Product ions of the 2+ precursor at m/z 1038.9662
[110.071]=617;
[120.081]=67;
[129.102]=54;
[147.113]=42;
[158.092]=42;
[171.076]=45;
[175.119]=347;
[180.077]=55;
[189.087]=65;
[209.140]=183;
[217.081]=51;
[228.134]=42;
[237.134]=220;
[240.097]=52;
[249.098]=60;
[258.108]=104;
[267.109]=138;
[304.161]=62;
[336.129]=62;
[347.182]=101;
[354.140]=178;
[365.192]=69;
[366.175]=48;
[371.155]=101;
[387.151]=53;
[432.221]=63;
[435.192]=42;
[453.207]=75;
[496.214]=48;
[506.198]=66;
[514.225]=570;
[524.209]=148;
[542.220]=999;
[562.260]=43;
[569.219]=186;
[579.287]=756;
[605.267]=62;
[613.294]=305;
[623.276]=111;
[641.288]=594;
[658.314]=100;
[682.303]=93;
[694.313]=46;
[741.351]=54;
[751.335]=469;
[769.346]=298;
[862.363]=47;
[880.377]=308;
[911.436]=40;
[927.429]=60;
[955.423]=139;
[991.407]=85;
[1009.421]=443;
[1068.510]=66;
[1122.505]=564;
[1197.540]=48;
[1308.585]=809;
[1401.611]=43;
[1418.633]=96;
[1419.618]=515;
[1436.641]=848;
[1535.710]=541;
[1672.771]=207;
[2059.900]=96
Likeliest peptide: STSEHVQWLEEGDFQER
Estimated probability: 99%
Precursor mass error: -0.3 ppm
Intensity explained: 91%
Cleavages seen: 14 of 16
Order taken from the database: S1-T2, S3-E4
Annotation: imm. H = 110.071; imm. F = 120.081; y1-NH3 = 158.092; b2-H2O = 171.076; y1 = 175.119; b2 = 189.087; int HV-CO = 209.140; int SE = 217.081; int VQ = 228.134; int HV = 237.134; int EH-H2O = 249.098; b3-H2O = 258.108; int EH = 267.109; y2 = 304.161; int SEH-H2O = 336.129; int SEH = 354.140; int HVQ = 365.192; int EHV = 366.175; b4-H2O = 387.151; y3 = 432.221; int SEHV = 453.207; y8-H2O^2+ = 496.214; a5 = 514.225; b5-H2O = 524.209; b5 = 542.220; y4-NH3 = 562.260; y4 = 579.287; a6 = 613.294; b6-H2O = 623.276; b6 = 641.288; y5 = 694.313; a7 = 741.351; y6 = 751.335; b7 = 769.346; y7-H2O = 862.363; y7 = 880.377; a8 = 927.429; b8 = 955.423; y8-H2O = 991.407; y8 = 1009.421; b9 = 1068.510; y9 = 1122.505; y10 = 1308.585; y11-H2O = 1418.633; y11-NH3 = 1419.618; y11 = 1436.641; y12 = 1535.710; y13 = 1672.771

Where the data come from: Organisms in this study: Spodoptera frugiperda and Trichoplusia ni. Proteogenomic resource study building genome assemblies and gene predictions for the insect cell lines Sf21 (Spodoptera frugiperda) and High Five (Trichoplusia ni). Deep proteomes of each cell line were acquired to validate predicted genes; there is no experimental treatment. Peptides were produced with trypsin as the protease. The software merged each recognised isotope cluster into one peak at charge 1.